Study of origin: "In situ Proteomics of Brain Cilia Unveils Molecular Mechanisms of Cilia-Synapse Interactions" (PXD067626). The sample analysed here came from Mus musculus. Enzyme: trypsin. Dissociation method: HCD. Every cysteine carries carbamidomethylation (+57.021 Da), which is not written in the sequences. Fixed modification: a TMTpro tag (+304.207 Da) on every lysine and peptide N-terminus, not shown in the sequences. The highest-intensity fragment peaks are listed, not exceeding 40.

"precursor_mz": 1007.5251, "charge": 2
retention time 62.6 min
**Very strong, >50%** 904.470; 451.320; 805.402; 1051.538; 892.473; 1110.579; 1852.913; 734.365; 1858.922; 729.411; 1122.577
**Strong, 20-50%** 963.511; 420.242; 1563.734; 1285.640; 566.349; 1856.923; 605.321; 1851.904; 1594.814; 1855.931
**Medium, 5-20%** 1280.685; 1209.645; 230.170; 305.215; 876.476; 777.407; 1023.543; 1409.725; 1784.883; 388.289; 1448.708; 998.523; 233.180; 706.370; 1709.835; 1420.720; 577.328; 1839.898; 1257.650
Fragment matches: 451.320 y1 +K; 566.349 y2 +D; 729.411 y3 +Y; 892.473 y4 +Y; 963.511 y5 +A; 1110.579 y6 +F; 1209.645 y7 +V; 1280.685 y8 +A; 1409.725 y9 +E; 1594.814 y11 +GQ; 420.242 b1 +D; 605.321 b3 +GQ; 734.365 b4 +E; 805.402 b5 +A; 904.470 b6 +V; 1051.538 b7 +F; 1122.577 b8 +A; 1285.640 b9 +Y; 1448.708 b10 +Y; 1563.734 b11 +D; 577.328 a3; 706.370 a4; 777.407 a5; 876.476 a6; 1023.543 a7; 1257.650 a9; 998.523 p-H2O++; 305.215 intact tag
Interpretation: DGQEAVFAYYDK
Conf.: secure, 99%
Chemical formula: C80[13C]14H138N16[15N]4O28 | Theoretical neutral mass: 2013.0341 Da | Mass error: +0.8 ppm | Share of listed intensity explained: 80% | Bond coverage: 10 of 11 | Source protein: Tenascin-R (Tnr, Q8BYI9) | Location: 1232-1243 | Organism: Mus musculus | Neutral mass: 2013.036 Da | Order not fixed by the main ion series: G2-Q3